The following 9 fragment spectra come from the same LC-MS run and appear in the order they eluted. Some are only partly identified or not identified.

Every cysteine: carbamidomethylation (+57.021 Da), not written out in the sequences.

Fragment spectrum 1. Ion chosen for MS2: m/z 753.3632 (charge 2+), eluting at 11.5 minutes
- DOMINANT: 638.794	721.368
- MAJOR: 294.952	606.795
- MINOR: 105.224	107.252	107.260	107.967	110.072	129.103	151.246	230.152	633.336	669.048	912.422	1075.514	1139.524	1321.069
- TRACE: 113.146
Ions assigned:
- y6, 633.336
- y10, 1139.524
- y11^2 +H, 638.794
- b2 +TK, 230.152
- y10-64, 1075.514
- y11-64^2, 606.795
- p-64^2, 721.368
- immonium H, 110.072
Best hit: TKHDLM[Oxidation]MKGEGSR (confidence 50%) / TKHDLMM[Oxidation]KGEGSR (confidence 40%)
Same sequence; the site is what is uncertain.
Protein's organism: Homo sapiens
Observed mass: 1504.712 Da

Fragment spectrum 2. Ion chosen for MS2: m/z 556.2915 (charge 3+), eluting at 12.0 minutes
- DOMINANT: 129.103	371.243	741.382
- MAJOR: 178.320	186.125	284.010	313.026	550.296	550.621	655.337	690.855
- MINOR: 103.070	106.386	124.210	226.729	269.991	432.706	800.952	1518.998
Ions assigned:
- y3 +PVR, 371.243
- y13^2, 655.337
- y14^2 +A, 690.855
- y15^2 +T, 741.382
- b2 +GK, 186.125
- p-18^3, 550.296
- p-17^3, 550.621
Best hit: GKTANSPGSGARPDPVR (confidence 90%)
Modifications: none
Chemical formula: C68H115N25O24
Calculated monoisotopic mass: 1665.8547 Da
Protein's organism: Homo sapiens
Observed mass: 1665.853 Da
Order taken from the database: G1-K2, N5-D14, P15-R17

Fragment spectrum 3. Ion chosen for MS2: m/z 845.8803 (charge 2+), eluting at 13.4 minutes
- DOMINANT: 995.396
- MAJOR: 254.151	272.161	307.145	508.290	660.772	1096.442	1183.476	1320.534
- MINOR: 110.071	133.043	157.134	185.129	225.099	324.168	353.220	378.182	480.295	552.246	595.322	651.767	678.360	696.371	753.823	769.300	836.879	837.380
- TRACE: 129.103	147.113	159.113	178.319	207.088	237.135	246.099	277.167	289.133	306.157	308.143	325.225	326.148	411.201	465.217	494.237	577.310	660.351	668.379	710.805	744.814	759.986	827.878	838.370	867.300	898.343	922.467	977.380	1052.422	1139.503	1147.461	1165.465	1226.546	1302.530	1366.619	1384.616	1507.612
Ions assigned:
- y1 +K, 147.113
- y2 +C, 307.145
- y3 +A, 378.182
- y4 +S, 465.217
- y5 +S, 552.246
- y7 +GC, 769.300
- y8 +E, 898.343
- y9 +P, 995.396
- y10 +T, 1096.442
- y11 +S, 1183.476
- y12 +H, 1320.534
- y12^2, 660.772
- y14^2 +SV, 753.823
- b2 +AI, 185.129
- b3 +S, 272.161
- b5 +VH, 508.290
- b6 +S, 595.322
- b7 +T, 696.371
- b9 +PE, 922.467
- b12 +GCS, 1226.546
- b14 +SA, 1384.616
- y1-18, 129.103
- y2-18, 289.133
- y9-18, 977.380
- y11-18, 1165.465
- y12-18, 1302.530
- y12-18^2, 651.767
- y14-18^2, 744.814
- b3-18, 254.151
- b4-18, 353.220
- b6-18, 577.310
- b7-18, 678.360
- b14-18, 1366.619
- a2, 157.134
- a5, 480.295
- a7, 668.379
- p-18^2, 836.879
- internal HS-18, 207.088
- internal HS, 225.099
- internal VH, 237.135
- internal SVH-18, 306.157
- internal SVH, 324.168
- internal HST, 326.148
- internal SVHS, 411.201
- immonium H, 110.071
- immonium C(cam), 133.043
- p-18^2+i, 837.380
Best hit: AISVHSTPEGCSSACK (confidence 99%)
Modifications: only the fixed ones
Chemical formula: C67H111N21O26S2
Calculated monoisotopic mass: 1689.7451 Da
Protein's organism: Homo sapiens
Observed mass: 1689.746 Da
Order taken from the database: A1-I2, G10-C11

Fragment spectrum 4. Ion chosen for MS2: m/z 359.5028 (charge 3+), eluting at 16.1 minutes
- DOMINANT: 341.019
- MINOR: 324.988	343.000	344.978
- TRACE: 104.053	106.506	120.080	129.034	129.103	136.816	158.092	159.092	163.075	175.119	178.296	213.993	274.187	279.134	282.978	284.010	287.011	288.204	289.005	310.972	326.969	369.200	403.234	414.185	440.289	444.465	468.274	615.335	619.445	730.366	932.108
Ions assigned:
- y1 +R, 175.119
- y3 +GH, 369.200
- y4 +V, 468.274
- y5 +F, 615.335
- y6 +D, 730.366
- y1-17, 158.092
- immonium M, 104.053
- immonium F, 120.080
Best hit: TNMDFVGHR (confidence 90%)
Modifications: none
Chemical formula: C45H69N15O14S
Calculated monoisotopic mass: 1075.4869 Da
Protein's organism: Homo sapiens
Observed mass: 1075.487 Da
Order taken from the database: T1-M3, G7-H8

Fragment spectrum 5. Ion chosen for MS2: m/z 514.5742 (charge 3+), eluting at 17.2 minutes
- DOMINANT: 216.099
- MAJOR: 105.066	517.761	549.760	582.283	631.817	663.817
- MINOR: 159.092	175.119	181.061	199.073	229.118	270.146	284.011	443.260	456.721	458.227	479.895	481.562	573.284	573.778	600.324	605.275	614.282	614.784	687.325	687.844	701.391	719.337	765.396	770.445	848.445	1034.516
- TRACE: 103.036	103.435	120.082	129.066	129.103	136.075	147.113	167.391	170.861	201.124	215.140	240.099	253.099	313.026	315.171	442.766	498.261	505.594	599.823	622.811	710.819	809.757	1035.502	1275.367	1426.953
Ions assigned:
- y1 +R, 175.119
- y6, 765.396
- y7^2 +M[Oxidation], 456.721
- y8^2 +W, 549.760
- y9^2 +E, 614.282
- y10^2 +V, 663.817
- b2 +SQ, 216.099
- b3 +V, 315.171
- y8-64, 1034.516
- y8-64^2, 517.761
- y9-64^2, 582.283
- y9-18^2, 605.275
- y10-64^2, 631.817
- y11-17^2, 719.337
- b2-17, 199.073
- immonium W, 159.092
- y9^2+i, 614.784
Best hit: SQVEWM[Oxidation]SDKLM[Oxidation]R (confidence 99%)
Modifications: oxidation on M6 and oxidation on M11
Chemical formula: C64H104N18O22S2
Calculated monoisotopic mass: 1540.7014 Da
Protein's organism: Homo sapiens
Observed mass: 1540.701 Da
Order taken from the database: S1-Q2, S7-M11

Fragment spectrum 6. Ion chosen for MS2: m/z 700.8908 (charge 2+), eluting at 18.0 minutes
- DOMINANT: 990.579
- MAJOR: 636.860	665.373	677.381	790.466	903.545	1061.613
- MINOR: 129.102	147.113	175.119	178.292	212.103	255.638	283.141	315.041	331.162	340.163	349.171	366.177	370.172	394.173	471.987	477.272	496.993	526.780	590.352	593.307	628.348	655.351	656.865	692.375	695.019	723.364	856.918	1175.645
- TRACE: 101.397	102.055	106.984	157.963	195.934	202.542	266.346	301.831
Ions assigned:
- y1 +K, 147.113
- y3 +SD, 349.171
- y4 +K, 477.272
- y5 +L, 590.352
- y6 +S, 677.381
- y7 +I, 790.466
- y8 +I, 903.545
- y9 +S, 990.579
- y10 +A, 1061.613
- y11 +N, 1175.645
- y12^2 +P, 636.860
- y13^2 +G, 665.373
- b4, 340.163
- y1-18, 129.102
- y3-18, 331.162
- y12-17^2, 628.348
- y13-17^2, 656.865
- b5-17, 394.173
- b7-18, 593.307
- p-17^2, 692.375
- internal PN, 212.103
- internal PNA, 283.141
- internal PNAS, 370.172
Best hit: AGPNASIISLKSDK (confidence 99%)
Modifications: none
Chemical formula: C60H105N17O21
Calculated monoisotopic mass: 1399.7671 Da
Protein's organism: Homo sapiens
Observed mass: 1399.767 Da
Order taken from the database: S12-D13

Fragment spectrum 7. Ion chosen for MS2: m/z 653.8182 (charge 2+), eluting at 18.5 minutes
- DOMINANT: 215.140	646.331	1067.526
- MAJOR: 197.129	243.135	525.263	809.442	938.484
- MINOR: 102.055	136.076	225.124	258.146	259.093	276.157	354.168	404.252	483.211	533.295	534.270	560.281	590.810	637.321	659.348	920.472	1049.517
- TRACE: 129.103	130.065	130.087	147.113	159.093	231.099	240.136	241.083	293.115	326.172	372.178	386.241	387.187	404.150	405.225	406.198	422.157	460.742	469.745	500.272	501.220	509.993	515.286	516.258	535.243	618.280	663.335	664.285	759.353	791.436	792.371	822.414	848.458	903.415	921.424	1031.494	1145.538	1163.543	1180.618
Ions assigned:
- y1 +K, 147.113
- y2 +E, 276.157
- y6, 792.371
- b2 +EE, 259.093
- b3 +K, 387.187
- b4 +K, 515.286
- b5 +M, 646.331
- b7 +QE, 903.415
- b8 +Q, 1031.494
- y1-18, 129.103
- y1-17, 130.087
- y2-18, 258.146
- y8-17^2, 516.258
- b2-18, 241.083
- a1, 102.055
- a2, 231.099
- internal EKK, 386.241
Best hit: EEKKMQEQEK (confidence 99%)
Modifications: none
Chemical formula: C53H91N15O21S
Calculated monoisotopic mass: 1305.6235 Da
Protein's organism: Homo sapiens
Observed mass: 1305.622 Da
Order taken from the database: Q6-E7

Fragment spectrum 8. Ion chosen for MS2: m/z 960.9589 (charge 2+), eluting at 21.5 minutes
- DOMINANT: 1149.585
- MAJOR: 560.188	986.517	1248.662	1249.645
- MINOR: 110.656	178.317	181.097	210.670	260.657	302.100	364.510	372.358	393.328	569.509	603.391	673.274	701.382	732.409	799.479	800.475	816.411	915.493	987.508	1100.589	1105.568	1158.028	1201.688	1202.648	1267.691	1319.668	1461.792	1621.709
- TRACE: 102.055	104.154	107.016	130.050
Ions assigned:
- y5, 701.382
- y6 +D, 816.411
- y7 +V, 915.493
- y8 +A, 986.517
- y9 +Y, 1149.585
- y10 +V, 1248.662
- b3 +DGE, 302.100
- b5 +EE, 560.188
- b6 +I, 673.274
- immonium E, 102.055
Best hit: DGEEEIVYAVDFNHKR (confidence 99%)
Modifications: none
Chemical formula: C84H125N23O29
Calculated monoisotopic mass: 1919.9014 Da
Protein's organism: Homo sapiens
Observed mass: 1919.903 Da
Order taken from the database: D1-E3, F12-R16

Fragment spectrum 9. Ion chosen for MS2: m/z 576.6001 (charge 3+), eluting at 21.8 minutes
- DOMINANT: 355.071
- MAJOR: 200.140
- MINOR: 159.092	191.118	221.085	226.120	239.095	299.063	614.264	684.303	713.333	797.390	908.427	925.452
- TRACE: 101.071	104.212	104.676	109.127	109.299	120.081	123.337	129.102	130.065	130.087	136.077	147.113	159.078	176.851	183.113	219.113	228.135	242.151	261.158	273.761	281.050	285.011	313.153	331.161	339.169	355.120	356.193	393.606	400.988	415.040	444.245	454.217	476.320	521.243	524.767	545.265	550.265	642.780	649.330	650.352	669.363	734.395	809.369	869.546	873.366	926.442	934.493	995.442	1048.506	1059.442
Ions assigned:
- y4, 614.264
- y5 +V, 713.333
- y6 +C, 873.366
- y7 +W, 1059.442
- y9^2 +PQ, 642.780
- b3 +TTQ, 331.161
- b4 +I, 444.245
- b6 +PQ, 669.363
- y4-64, 550.265
- y5-64, 649.330
- y6-64, 809.369
- y7-64, 995.442
- b3-18, 313.153
- immonium Q, 101.071
- immonium Y, 136.077
- immonium W, 159.092
Best hit: TTQIPQWCVEYM[Oxidation]R (confidence 90%)
Modifications: oxidation on M12
Chemical formula: C75H114N20O23S2
Calculated monoisotopic mass: 1726.7807 Da
Protein's organism: Homo sapiens
Observed mass: 1726.778 Da
Order taken from the database: T1-Q3, P5-Q6, E10-R13

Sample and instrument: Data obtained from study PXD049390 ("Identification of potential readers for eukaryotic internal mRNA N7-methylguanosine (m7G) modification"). Organism: Homo sapiens. Conditions of this sample: strain: HepG2; material: cell lysate; extract: biotinylated RNA probe streptavidin pull-down; fraction: gel band 03. The digesting enzyme was trypsin. Data acquired on Orbitrap Fusion Lumos.